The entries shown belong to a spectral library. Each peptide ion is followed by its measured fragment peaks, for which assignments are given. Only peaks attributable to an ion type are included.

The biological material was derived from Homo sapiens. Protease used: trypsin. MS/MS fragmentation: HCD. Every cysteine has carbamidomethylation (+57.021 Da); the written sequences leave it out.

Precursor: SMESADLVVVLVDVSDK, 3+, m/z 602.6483
m/z=171.150; int=0.16; label=int. VV-CO
m/z=185.166; int=0.18; label=int. LV-CO
m/z=191.086; int=0.38; label=a2
m/z=199.146; int=0.14; label=int. VV
m/z=213.161; int=0.17; label=int. LV
m/z=219.081; int=0.19; label=b2
m/z=262.141; int=0.11; label=y2
m/z=274.105; int=0.07; label=int. SAD
m/z=312.230; int=0.05; label=int. LVV
m/z=328.190; int=0.11; label=int. DLV
m/z=348.125; int=0.10; label=b3
m/z=349.174; int=0.30; label=y3
m/z=387.190; int=0.07; label=int. SADL
m/z=403.148; int=0.07; label=int. ESAD
m/z=427.259; int=0.12; label=int. DLVV
m/z=448.244; int=0.29; label=y4
m/z=563.272; int=0.47; label=y5
m/z=621.224; int=0.19; label=b6
m/z=662.340; int=1.00; label=y6
m/z=706.312; int=0.06; label=a7
m/z=716.294; int=0.20; label=b7-H2O
m/z=734.307; int=0.31; label=b7
m/z=775.425; int=0.97; label=y7
m/z=815.367; int=0.15; label=b8-H2O
m/z=833.376; int=0.36; label=b8
m/z=874.495; int=0.72; label=y8
m/z=914.440; int=0.06; label=b9-H2O
m/z=932.447; int=0.15; label=b9
m/z=973.564; int=0.50; label=y9
m/z=1072.634; int=0.08; label=y10
Conf.: high, 99%

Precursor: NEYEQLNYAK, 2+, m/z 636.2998
m/z=129.102; int=0.14; label=y1-H2O
m/z=130.086; int=0.07; label=y1-NH3
m/z=136.076; int=0.35; label=Imm-Y
m/z=147.113; int=0.13; label=y1
m/z=216.098; int=0.72; label=a2
m/z=218.149; int=0.15; label=y2
m/z=226.082; int=0.54; label=b2-H2O
m/z=227.066; int=0.07; label=b2-NH3
m/z=244.092; int=0.76; label=b2
m/z=265.118; int=0.09; label=int. EY-CO
m/z=293.113; int=0.09; label=int. EY
m/z=381.212; int=0.19; label=y3
m/z=407.155; int=0.22; label=b3
m/z=495.256; int=0.30; label=y4
m/z=608.340; int=0.28; label=y5
m/z=719.369; int=0.15; label=y6-NH3
m/z=736.397; int=0.30; label=y6
m/z=847.431; int=0.08; label=y7-H2O
m/z=865.441; int=0.58; label=y7
m/z=873.371; int=0.26; label=b7-H2O
m/z=1011.480; int=0.08; label=y8-NH3
m/z=1028.498; int=1.00; label=y8
Conf.: high, 99%

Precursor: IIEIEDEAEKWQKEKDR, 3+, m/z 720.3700
m/z=175.119; int=0.46; label=y1
m/z=199.180; int=1.00; label=a2
m/z=215.139; int=0.28; label=int. IE-CO
m/z=227.175; int=0.41; label=b2
m/z=243.133; int=0.24; label=int. IE
m/z=245.077; int=0.14; label=int. ED
m/z=356.218; int=0.21; label=b3
m/z=418.240; int=0.10; label=y3
m/z=547.285; int=0.10; label=y4
m/z=659.344; int=0.14; label=y10(2+)
m/z=675.377; int=0.13; label=y5
m/z=714.869; int=0.08; label=y11-H2O(2+)
m/z=723.867; int=0.18; label=y11(2+)
m/z=781.382; int=0.20; label=y12(2+)
m/z=786.410; int=0.04; label=y6-NH3
m/z=803.435; int=0.20; label=y6
m/z=836.890; int=0.06; label=y13-H2O(2+)
m/z=845.900; int=0.26; label=y13(2+)
m/z=902.446; int=0.27; label=y14(2+)
m/z=957.963; int=0.27; label=y15-H2O(2+)
m/z=966.966; int=0.37; label=y15(2+)
m/z=989.517; int=0.30; label=y7
m/z=1023.504; int=0.08; label=y16(2+)
m/z=1117.605; int=0.18; label=y8
m/z=1246.652; int=0.10; label=y9
m/z=1317.693; int=0.07; label=y10
Conf.: high, 99%